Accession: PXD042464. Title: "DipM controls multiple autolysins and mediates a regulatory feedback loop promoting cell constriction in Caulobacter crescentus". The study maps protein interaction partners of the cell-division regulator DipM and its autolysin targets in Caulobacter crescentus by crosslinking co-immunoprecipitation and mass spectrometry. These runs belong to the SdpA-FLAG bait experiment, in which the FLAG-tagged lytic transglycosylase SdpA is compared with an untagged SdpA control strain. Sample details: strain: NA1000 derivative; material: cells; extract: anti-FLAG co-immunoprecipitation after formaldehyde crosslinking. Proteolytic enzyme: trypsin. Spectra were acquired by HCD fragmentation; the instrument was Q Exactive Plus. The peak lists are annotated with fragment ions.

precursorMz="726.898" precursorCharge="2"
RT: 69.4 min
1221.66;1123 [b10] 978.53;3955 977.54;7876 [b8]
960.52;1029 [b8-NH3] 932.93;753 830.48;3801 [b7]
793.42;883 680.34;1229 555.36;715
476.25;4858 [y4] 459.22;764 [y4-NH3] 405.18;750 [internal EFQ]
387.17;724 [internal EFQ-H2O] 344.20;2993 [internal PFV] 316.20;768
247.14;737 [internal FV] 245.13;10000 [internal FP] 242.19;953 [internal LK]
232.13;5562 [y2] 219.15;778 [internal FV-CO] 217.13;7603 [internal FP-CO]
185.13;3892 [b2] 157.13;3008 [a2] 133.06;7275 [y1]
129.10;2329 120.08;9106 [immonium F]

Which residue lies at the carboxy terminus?
That is asparagine (N).

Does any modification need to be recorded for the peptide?
None.

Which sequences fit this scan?
ALLKEFQFPFVN
Est. probability: 99%

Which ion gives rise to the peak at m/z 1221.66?
Identity of m/z 1221.66: b10 - the first 10 residues (ALLKEFQFPF), charge 1+.

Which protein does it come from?
Large ribosomal subunit protein uL5 (rplE, B8H4E6), residues 174 to 185.